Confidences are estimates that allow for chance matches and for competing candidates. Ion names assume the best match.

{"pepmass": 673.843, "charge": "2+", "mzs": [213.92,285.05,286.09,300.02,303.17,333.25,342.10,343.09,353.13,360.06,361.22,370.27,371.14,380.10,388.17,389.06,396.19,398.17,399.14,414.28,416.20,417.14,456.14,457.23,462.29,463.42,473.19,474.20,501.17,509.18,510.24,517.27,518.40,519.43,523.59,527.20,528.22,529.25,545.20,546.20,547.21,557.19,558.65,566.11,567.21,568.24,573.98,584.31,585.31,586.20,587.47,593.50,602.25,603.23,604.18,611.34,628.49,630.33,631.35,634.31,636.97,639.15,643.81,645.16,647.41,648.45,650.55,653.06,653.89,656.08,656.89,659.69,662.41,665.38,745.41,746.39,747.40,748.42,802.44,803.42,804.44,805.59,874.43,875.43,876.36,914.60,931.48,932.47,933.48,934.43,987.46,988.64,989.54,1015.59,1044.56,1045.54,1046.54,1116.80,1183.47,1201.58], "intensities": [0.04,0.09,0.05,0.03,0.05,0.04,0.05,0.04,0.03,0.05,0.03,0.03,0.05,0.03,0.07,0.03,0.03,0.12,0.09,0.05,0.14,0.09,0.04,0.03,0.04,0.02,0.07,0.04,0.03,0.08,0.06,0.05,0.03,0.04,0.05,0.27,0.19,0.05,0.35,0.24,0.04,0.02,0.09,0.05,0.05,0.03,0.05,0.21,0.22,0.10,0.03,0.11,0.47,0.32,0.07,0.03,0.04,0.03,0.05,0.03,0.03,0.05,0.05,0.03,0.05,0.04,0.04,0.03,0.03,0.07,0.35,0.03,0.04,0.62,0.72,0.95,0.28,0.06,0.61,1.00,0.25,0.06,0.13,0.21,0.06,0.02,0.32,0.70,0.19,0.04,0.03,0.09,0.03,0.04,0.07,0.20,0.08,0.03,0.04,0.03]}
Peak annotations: -
Matches: no reliable match
Neutral mass: 1345.671 Da

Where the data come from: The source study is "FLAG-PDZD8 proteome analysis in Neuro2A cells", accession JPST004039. This one is from Mus musculus. Experimental condition: strain: Neuro2A; material: cells; extract: anti-FLAG immunoprecipitate. Digestion of the proteins employed trypsin. Run on LTQ Orbitrap. Fragment m/z values are accurate only to about 0.5.